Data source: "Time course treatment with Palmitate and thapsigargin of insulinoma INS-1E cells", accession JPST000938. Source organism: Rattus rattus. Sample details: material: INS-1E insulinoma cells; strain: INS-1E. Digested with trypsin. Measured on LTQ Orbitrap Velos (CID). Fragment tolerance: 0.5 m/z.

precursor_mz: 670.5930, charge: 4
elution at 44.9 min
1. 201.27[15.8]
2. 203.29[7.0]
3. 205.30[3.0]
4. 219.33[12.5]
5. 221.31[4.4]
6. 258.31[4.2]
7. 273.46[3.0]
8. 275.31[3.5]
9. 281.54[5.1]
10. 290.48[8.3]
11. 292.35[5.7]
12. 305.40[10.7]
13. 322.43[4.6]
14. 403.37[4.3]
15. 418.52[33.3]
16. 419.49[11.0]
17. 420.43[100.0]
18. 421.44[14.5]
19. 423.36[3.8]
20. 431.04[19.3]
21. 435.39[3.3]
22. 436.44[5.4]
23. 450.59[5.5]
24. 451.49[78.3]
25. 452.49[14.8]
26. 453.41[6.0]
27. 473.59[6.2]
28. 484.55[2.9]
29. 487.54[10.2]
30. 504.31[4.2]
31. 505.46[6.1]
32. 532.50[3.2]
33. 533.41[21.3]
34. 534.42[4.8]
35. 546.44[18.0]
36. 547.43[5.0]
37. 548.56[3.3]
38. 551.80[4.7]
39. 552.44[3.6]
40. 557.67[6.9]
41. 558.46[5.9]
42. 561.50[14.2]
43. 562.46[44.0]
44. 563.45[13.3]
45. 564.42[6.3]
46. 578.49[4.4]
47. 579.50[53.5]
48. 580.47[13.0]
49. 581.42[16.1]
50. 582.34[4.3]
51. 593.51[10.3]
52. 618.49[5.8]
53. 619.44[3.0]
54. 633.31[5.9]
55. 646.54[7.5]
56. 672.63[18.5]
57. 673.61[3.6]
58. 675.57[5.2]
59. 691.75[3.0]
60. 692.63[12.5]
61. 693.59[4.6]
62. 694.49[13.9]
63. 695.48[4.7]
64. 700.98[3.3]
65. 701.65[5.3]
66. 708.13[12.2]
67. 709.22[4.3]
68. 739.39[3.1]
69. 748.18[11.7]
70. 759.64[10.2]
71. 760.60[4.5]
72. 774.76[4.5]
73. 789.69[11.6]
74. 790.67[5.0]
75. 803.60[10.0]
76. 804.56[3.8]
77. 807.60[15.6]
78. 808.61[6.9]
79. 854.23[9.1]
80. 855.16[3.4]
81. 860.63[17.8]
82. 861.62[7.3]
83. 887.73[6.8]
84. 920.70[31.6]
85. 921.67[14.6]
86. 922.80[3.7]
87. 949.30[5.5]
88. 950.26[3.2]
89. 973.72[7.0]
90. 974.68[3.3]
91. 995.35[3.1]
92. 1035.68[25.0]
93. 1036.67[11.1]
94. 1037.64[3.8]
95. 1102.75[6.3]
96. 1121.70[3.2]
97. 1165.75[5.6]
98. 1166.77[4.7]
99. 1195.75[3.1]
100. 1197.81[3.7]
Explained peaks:
ion	m/z
y1 +K[+304.2054]	451.49
y2 +Q	579.50
y2^2	290.48
y3 +L	692.63
y7^2	593.51
y9^2 +QT	708.13
y10^2 +Y	789.69
y11^2 +E	854.23
b1 +[+304.2054]-I	418.52
b2 +Q	546.44
b4 +EQ	803.60
b5 +G	860.63
b5^2	431.04
b6 +I	973.72
b6^2	487.54
b7 +E	1102.75
b10^2 +YQT	748.18
y2-H2O	561.50
y2-NH3	562.46
b1 M+1	419.49
y1 M+1	452.49
b2 M+1	547.43
y2-NH3 M+1	563.45
y2 M+1	580.47
y3 M+1	693.59
b4 M+1	804.56
b5 M+1	861.62
b6 M+1	974.68
Candidates: {"[+304.2054]-IQEQGIEYQTAM[+15.9949]DC[+57.0215]LQK[+304.2054]": "near certain"}
Modifications: an iTRAQ 8-plex tag on the N-terminus, oxidation on M12, carbamidomethylation on C14 and an iTRAQ 8-plex tag on K17
Elemental formula: C100[13C]14H187N29[15N]2O38S2
Theoretical neutral mass: 2678.3505 Da
Precursor error: -2.8 ppm
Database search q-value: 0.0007
Neutral mass: 2678.343 Da